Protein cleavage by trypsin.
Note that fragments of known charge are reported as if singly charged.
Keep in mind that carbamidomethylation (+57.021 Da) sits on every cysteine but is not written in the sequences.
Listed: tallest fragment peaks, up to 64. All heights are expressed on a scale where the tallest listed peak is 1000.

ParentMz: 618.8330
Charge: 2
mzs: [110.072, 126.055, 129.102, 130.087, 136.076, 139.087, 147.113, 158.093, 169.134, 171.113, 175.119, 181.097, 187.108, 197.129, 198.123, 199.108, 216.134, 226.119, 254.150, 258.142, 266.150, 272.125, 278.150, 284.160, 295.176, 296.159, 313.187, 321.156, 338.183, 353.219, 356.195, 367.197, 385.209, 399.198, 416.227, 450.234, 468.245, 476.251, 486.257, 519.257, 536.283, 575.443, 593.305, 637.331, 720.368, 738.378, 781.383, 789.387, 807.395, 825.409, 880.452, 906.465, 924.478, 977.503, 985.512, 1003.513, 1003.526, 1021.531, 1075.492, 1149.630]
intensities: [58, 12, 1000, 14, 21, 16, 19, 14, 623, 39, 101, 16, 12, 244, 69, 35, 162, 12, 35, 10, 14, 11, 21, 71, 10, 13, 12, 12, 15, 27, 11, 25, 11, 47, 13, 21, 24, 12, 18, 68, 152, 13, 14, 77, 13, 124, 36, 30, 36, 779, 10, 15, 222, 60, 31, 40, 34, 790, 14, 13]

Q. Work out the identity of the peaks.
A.
- 136.076: imm(Y)
- 158.093: y1-NH3
- 169.134: int. PV-CO
- 175.119: y1
- 187.108: int. VS
- 197.129: int. PV
- 198.123: b2-H2O
- 199.108: b2-NH3
- 216.134: b2
- 266.150: int. PVS-H2O
- 284.160: int. PVS
- 295.176: b3-H2O
- 296.159: b3-NH3
- 313.187: b3
- 321.156: y2-NH3
- 338.183: y2
- 385.209: int. PVST
- 486.257: int. PVSTT
- 519.257: y4-NH3
- 536.283: y4
- 637.331: y5
- 720.368: y6-H2O
- 738.378: y6
- 807.395: y7-H2O
- 825.409: y7
- 906.465: y8-H2O
- 924.478: y8
- 1003.526: y9-H2O
- 1021.531: y9
- 1149.630: y10

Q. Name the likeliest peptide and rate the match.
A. {"SKPVSTTPTYR": 0.99}